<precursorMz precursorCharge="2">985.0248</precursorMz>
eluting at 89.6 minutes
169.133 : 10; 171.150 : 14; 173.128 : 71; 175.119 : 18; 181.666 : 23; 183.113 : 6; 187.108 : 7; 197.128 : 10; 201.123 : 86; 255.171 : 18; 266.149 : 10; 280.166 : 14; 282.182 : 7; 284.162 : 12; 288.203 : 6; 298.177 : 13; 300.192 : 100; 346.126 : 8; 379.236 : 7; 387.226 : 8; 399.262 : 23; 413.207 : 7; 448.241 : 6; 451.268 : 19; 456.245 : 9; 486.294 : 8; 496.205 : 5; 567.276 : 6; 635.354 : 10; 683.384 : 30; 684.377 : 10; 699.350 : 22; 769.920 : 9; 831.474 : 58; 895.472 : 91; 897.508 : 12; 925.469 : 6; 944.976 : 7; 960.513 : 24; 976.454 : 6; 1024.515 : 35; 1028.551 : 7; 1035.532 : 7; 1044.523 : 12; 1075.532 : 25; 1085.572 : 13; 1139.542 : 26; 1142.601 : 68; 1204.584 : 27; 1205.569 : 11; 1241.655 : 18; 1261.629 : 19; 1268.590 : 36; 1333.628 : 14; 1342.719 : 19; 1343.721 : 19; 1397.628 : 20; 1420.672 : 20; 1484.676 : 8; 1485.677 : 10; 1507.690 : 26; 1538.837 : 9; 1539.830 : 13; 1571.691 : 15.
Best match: VTTEPVTVGGMTLPAGSPVR
How sure: near certain
PTMs: none; Precursor error: +0.0 ppm; Share of listed intensity explained: 43%; Bonds covered: 10 of 19; Source protein: Cytochrome P450 143 (cyp143, P9WPL3); Organism: Mycobacterium tuberculosis; Stretches of unproven order: V1-T2, T3-E4, P5-V6, T12-L13, P14-V19
Assigned peaks:
m/z 173.128: a2
m/z 175.119: y1
m/z 183.113: b2-18
m/z 201.123: b2
m/z 280.166: int(PVT-18)
m/z 282.182: int(LPA)
m/z 284.162: b3-18
m/z 298.177: int(PVT)
m/z 300.192: int(VTV)
m/z 413.207: b4-18
m/z 683.384: y7
m/z 769.920: y16(2+)
m/z 897.508: y9
m/z 1028.551: y10
m/z 1085.572: y11
m/z 1142.601: y12
m/z 1241.655: y13
m/z 1342.719: y14
m/z 1343.721: y14 isotope
m/z 1538.837: y16
m/z 1539.830: y16 isotope

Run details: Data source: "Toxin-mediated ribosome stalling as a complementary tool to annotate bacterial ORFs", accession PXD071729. Origin (species): Mycobacterium tuberculosis H37Rv. Digestion enzyme: trypsin. Mass spectrometer: Orbitrap Eclipse.